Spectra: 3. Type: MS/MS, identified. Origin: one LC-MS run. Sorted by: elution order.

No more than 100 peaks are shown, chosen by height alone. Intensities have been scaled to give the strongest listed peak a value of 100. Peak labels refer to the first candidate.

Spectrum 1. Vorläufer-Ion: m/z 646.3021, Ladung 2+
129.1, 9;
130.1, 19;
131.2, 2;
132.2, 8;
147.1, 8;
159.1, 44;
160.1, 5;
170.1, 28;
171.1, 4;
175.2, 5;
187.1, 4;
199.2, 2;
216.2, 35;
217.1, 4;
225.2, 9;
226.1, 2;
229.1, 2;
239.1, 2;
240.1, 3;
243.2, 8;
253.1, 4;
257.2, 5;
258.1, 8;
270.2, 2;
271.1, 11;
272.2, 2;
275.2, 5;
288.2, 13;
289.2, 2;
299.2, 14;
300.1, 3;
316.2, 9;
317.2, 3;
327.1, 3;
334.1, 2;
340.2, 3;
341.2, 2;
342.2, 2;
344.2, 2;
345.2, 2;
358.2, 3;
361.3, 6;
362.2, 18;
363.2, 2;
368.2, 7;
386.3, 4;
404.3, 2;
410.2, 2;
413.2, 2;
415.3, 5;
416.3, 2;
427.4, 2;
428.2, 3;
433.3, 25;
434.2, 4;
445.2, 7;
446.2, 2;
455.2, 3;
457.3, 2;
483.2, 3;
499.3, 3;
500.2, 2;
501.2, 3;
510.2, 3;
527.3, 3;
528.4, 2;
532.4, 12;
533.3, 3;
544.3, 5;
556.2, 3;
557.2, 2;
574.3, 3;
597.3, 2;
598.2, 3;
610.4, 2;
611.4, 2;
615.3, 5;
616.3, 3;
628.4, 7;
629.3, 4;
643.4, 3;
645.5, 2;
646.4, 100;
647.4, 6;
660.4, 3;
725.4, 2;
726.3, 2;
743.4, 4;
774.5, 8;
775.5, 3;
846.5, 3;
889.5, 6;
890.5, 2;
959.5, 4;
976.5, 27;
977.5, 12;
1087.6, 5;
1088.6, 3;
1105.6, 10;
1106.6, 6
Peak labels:
147.1	y1
275.2	y2
362.2	y3
433.3	y4
532.4	y5
660.4	y6
774.5	y7
889.5	y8
445.2	y8++
976.5	y9
1105.6	y10
316.2	b2
129.1	y1-H2O
130.1	y1-NH3
257.2	y2-H2O
258.1	y2-NH3
344.2	y3-H2O
415.3	y4-H2O
643.4	y6-NH3
959.5	y9-NH3
1087.6	y10-H2O
615.3	b5-NH3
743.4	b6-NH3
288.2	a2
363.2	y3 isotope
434.2	y4 isotope
533.3	y5 isotope
616.3	b5-NH3 isotope
775.5	y7 isotope
890.5	y8 isotope
977.5	y9 isotope
1106.6	y10 isotope
Suggested sequence: WESDNQVASQK, probability 0.99
Protein match: Uncharacterized protein (Tb07.26A24.630, Q57X78)

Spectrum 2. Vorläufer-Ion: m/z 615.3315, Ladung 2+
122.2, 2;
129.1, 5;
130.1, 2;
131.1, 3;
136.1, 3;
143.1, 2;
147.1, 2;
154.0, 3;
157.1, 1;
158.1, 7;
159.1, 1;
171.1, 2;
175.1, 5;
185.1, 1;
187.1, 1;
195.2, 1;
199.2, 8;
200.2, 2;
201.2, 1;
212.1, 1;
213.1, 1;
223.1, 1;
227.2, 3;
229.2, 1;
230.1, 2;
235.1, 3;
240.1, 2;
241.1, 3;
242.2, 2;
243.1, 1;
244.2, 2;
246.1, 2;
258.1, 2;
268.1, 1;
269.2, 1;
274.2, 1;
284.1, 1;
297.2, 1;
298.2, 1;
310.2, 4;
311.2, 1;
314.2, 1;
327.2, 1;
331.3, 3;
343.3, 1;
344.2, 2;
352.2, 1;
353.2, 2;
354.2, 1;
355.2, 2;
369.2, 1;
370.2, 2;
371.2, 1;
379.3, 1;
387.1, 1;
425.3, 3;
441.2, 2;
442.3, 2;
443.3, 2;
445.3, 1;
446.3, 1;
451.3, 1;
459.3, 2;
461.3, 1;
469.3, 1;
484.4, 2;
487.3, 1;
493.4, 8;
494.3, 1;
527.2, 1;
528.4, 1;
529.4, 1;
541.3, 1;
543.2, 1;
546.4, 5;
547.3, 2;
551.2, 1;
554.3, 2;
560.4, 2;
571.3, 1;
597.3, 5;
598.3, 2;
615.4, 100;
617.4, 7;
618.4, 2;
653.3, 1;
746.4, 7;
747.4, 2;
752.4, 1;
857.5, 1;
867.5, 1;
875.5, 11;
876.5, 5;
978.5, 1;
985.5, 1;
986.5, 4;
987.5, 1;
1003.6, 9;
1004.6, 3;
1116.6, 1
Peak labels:
175.1	y1
274.2	y2
331.3	y3
459.3	y4
546.4	y5
617.4	y6
746.4	y7
875.5	y8
1003.6	y9
1116.6	y10
227.2	b2
355.2	b3
484.4	b4
314.2	y3-NH3
528.4	y5-H2O
857.5	y8-H2O
985.5	y9-H2O
986.5	y9-NH3
199.2	a2
547.3	y5 isotope
618.4	y6 isotope
747.4	y7 isotope
876.5	y8 isotope
987.5	y9-NH3 isotope
1004.6	y9 isotope
Suggested sequence: LLQEEASQGVR, probability 0.99
Protein match: Archaic Translocase of outer membrane 14 kDa subunit (Tb11.02.3310, Q385K8)

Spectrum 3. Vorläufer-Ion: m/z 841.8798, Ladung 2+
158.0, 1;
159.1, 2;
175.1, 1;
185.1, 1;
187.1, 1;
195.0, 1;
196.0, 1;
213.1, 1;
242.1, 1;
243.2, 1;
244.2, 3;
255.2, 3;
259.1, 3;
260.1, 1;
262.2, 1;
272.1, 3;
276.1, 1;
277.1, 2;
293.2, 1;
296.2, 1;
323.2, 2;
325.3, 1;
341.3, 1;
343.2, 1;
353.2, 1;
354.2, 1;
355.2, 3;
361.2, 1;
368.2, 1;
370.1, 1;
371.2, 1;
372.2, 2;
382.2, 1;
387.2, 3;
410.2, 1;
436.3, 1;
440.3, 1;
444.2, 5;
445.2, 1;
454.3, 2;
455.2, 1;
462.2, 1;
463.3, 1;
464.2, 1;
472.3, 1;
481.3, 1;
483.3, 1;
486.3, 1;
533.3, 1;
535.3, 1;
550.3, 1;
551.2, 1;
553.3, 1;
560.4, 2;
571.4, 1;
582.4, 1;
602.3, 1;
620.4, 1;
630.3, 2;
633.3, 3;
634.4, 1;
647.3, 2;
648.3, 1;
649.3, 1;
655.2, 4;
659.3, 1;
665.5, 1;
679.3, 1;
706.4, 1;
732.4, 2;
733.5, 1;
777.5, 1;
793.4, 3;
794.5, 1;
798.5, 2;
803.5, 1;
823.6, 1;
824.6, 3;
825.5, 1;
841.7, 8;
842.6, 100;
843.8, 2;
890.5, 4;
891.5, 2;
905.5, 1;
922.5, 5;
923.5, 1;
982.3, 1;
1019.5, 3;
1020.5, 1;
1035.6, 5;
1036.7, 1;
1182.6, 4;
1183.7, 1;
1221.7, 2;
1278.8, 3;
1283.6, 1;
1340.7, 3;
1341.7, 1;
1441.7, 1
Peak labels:
244.2	y2
372.2	y3
486.3	y4
706.4	y6
793.4	y7
922.5	y8
1035.6	y9
1221.7	y10
1278.8	y11
777.5	y13++
277.1	b2
462.2	b4
648.3	b5
890.5	b7
905.5	y8-NH3
259.1	b2-H2O
387.2	b3-H2O
444.2	b4-H2O
630.3	b5-H2O
620.4	a5
1283.6	a11
159.1	Imm-W
794.5	y7 isotope
891.5	b7 isotope
923.5	y8 isotope
1036.7	y9 isotope
Suggested sequence: EM[Oxidation]QGWIESGYNQPK, probability 0.99
Protein match: Complex 1 LYR protein domain-containing protein (Tb10.61.1790, Q388C0)

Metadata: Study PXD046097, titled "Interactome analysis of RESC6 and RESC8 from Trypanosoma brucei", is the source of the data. The sample is from Trypanosoma brucei. Experimental condition: strain: procyclic form 29-13; material: mitochondrial extract; extract: streptavidin pulldown of biotinylated proteins; genotype: RESC8-TurboID, RESC14 RNAi. The protease used was trypsin. Fragment spectra were generated by HCD and measured on Orbitrap Fusion Lumos. Low-resolution MS/MS; allow 0.5 m/z on fragment masses.